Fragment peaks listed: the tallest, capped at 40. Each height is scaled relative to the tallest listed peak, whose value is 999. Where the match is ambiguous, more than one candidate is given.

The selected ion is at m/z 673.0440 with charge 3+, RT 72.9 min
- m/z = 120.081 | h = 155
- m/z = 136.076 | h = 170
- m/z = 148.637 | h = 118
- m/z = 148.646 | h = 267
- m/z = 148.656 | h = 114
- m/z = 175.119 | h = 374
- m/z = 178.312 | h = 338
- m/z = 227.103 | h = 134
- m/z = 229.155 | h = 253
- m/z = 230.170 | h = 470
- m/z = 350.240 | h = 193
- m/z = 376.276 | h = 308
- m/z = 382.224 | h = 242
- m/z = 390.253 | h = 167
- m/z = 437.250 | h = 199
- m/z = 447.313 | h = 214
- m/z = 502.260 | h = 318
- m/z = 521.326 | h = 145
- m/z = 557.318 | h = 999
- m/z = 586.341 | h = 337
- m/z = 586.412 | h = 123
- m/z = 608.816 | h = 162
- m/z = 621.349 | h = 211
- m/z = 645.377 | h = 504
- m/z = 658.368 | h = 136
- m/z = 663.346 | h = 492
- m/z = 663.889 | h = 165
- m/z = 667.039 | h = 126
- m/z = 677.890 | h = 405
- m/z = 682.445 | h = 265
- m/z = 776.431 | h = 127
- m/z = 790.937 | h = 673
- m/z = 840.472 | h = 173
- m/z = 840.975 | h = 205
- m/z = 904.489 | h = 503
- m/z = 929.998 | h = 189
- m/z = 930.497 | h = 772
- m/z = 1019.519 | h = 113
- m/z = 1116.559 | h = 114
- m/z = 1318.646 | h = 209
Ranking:
* (+229.16)-VLTRPMADQLPEVYR [0.99]
Modifications: a TMT 6/10/11-plex tag on the N-terminus
Share of listed intensity explained: 56%
Observed mass: 2016.110 Da
Order not shown by the fragments: V1-R4, P5-A7, P11-E12
Assignments:
- 136.076: imm Y
- 175.119: y1+
- 227.103: PE internal
- 230.170: cleaved tag
- 350.240: b4++
- 390.253: b5-NH3++
- 437.250: y3+
- 557.318: b8++
- 621.349: b9++
- 663.346: y5+
- 667.039: parent-H2O+++
- 677.890: b10++
- 682.445: b4-NH3+
- 776.431: y6+
- 790.937: b12++
- 840.472: b13++
- 840.975: b13++ isotope
- 904.489: y7+
- 1019.519: y8+
- 1318.646: y11+

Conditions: Sample from Arabidopsis thaliana. Recorded for this sample: strain: Col-4; material: seedlings; genotype: wild type; medium: half-strength Murashige and Skoog, 1% sucrose, agar; fraction: 5. The digesting enzyme was trypsin. The instrument was Orbitrap Fusion Lumos, and the fragmentation method was HCD.